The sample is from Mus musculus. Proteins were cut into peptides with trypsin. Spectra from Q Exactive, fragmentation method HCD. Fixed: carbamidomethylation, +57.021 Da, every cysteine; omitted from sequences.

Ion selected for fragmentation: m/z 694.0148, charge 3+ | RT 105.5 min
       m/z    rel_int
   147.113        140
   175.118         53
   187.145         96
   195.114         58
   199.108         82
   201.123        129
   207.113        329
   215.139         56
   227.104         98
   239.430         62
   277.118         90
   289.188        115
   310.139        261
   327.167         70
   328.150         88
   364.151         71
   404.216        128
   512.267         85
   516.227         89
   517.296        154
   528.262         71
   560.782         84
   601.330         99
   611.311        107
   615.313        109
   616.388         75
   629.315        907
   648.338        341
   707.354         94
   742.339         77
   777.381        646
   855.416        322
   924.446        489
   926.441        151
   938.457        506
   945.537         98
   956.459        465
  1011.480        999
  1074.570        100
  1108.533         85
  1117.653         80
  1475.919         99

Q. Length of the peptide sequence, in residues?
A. A total of 18 residues.

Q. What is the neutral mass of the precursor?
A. 2079.023 Da [(m/z − 1.00728) × 3].

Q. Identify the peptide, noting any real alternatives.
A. {"KEEEIPETISFEMLDAAK": "99%"}

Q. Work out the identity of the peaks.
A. y1 = 147.113, internal TI-CO = 187.145, internal PE-CO = 199.108, y2-NH3 = 201.123, internal TI = 215.139, internal PE = 227.104, internal FE = 277.118, y3 = 289.188, internal PET-H2O = 310.139, internal PET = 328.150, internal SFE = 364.151, y4 = 404.216, b4 = 516.227, y5 = 517.296, b5-H2O = 611.311, b5 = 629.315, y6 = 648.338, y7 = 777.381, b7 = 855.416, y8 = 924.446, b8-H2O = 938.457, b8 = 956.459, y9 = 1011.480